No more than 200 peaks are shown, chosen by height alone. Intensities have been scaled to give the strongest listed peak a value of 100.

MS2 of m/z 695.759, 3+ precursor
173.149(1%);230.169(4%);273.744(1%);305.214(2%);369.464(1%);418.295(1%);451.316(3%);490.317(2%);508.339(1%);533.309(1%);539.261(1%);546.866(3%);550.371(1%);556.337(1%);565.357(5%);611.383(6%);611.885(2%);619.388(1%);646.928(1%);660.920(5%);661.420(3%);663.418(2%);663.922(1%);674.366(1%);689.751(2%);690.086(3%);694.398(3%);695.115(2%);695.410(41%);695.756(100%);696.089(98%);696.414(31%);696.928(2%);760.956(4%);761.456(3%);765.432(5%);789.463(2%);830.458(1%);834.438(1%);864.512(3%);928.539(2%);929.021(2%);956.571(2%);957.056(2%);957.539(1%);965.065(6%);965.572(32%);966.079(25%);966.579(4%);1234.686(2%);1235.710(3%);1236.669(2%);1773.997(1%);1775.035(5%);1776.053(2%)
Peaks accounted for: 451.316 = y1; 508.339 = y2; 565.357 = y3; 765.432 = y5; 864.512 = y6; 418.295 = b1; 490.317 = b3++; 546.866 = b4++; 611.383 = b5++; 660.920 = b6++; 760.956 = b8++; 789.463 = b9++; 689.751 = p-H2O+++; 695.756 = p+++; 305.214 = tag ion; 611.885 = b5++ isotope; 661.420 = b6++ isotope; 690.086 = p-H2O+++ isotope; 696.089 = p+++ isotope; 761.456 = b8++ isotope
Candidates: {"[+304.2071]-LK[+304.2071]ELEVAEGGK[+304.2071]": "99%"}
PTMs: a TMTpro tag on the N-terminus, a TMTpro tag on K2 and a TMTpro tag on K11 | Explained intensity: 57% | Bonds covered: 8 of 10 | Protein's organism: Homo sapiens | Residues whose order the peaks leave open: K2-E3, A7-E8

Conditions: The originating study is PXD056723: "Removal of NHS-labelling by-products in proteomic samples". The study covers Homo sapiens and Bos taurus. Sample details: strain: Expi293; material: cell line tryptic peptides; treatment: Tris quench. Cleavage enzyme: trypsin. The spectra come from Orbitrap Ascend, and fragmentation was by HCD.